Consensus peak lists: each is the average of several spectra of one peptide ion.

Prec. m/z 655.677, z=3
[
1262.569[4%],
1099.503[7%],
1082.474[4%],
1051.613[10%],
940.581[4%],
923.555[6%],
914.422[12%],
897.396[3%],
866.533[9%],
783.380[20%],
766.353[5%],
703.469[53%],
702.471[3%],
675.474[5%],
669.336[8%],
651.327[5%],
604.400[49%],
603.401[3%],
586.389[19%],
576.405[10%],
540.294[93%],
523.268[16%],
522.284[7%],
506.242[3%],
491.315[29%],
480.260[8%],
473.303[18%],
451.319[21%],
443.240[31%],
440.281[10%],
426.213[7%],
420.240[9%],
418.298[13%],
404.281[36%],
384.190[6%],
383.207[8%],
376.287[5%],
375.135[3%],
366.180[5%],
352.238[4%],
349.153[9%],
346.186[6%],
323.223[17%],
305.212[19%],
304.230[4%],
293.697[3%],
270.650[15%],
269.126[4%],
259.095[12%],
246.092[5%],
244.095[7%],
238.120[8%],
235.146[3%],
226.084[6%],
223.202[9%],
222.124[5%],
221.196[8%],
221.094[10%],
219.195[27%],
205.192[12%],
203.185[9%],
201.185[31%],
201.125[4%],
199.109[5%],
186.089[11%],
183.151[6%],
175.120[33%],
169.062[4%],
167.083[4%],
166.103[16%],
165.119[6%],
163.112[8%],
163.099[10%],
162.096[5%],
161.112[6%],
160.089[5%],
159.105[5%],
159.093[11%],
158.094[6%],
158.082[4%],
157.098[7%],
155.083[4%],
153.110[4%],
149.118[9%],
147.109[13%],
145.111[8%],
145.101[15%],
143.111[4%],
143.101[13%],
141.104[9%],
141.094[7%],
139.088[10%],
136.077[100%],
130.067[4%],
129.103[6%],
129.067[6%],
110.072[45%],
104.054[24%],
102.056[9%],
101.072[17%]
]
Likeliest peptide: (itraq8)-VSLVYGQMNEPPGNR (very high, 99%)
PTMs: an iTRAQ 8-plex tag on the N-terminus | Share of listed intensity explained: 61% | Bond coverage: 13 of 14 | Protein: ATP synthase subunit beta (atpD, P0ABB4) | Species: Escherichia coli
Peak labels: 136.077 (imm Y) | 540.294 (y5) | 703.469 (b4) | 604.400 (b3) | 404.281 (b1) | 175.120 (y1) | 443.240 (y4) | 491.315 (b2) | 104.054 (imm M) | 783.380 (y7) | 305.212 (tag ion) | 586.389 (b3-H2O) | 473.303 (b2-H2O) | 101.072 (imm Q) | 523.268 (y5-NH3) | 270.650 (y5^2+) | 914.422 (y8) | 186.089 (internal GQ) | 576.405 (a3) | 1051.613 (b7) | 221.094 (internal YG) | 866.533 (b5) | 349.153 (internal YGQ) | 102.056 (imm E) | 669.336 (y6) | 244.095 (internal NE) | 426.213 (y4-NH3) | 1099.503 (y10) | 923.555 (b6) | 158.094 (y1-NH3) | 346.186 (y3) | 226.084 (internal NE-H2O) | 675.474 (a4) | 651.327 (y6-H2O) | 246.092 (internal MN) | 766.353 (y7-NH3) | 222.124 (y4^2+) | 376.287 (a1) | 366.180 (internal PPGN) | 269.126 (internal PGN) | 201.125 (internal SL) | 1262.569 (y11) | 1082.474 (y10-NH3) | 155.083 (internal PG) | 897.396 (y8-NH3) | 375.135 (internal MNE)

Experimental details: The sample was sourced from Escherichia coli. Dissociation method: HCD.